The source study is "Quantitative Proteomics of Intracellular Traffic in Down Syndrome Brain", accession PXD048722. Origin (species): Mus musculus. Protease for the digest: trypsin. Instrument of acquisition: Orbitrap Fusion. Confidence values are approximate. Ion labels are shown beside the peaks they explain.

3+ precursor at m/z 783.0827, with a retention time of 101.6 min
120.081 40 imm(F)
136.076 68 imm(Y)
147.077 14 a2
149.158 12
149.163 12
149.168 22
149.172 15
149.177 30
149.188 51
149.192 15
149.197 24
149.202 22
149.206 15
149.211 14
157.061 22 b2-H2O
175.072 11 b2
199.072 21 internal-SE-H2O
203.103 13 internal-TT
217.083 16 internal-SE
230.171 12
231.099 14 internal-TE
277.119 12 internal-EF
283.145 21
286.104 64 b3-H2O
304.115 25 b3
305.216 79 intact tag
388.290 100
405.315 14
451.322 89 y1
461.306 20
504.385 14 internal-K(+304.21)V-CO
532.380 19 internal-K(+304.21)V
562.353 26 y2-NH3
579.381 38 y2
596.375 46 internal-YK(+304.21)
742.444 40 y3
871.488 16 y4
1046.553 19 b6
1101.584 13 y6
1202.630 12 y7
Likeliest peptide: SSEFYK(+304.21)VTTEEYQK(+304.21) - 99%
Elemental formula: C94[13C]14H165N19[15N]4O34
Calculated mass: 2346.2240 Da
Precursor mass error: +1.0 ppm
From protein: MICOS complex subunit Mic19 (Chchd3, Q9CRB9)
Residues: 152-165
Species: Mus musculus
Neutral mass: 2346.226 Da
Order taken from the database: F4-K6, T9-E10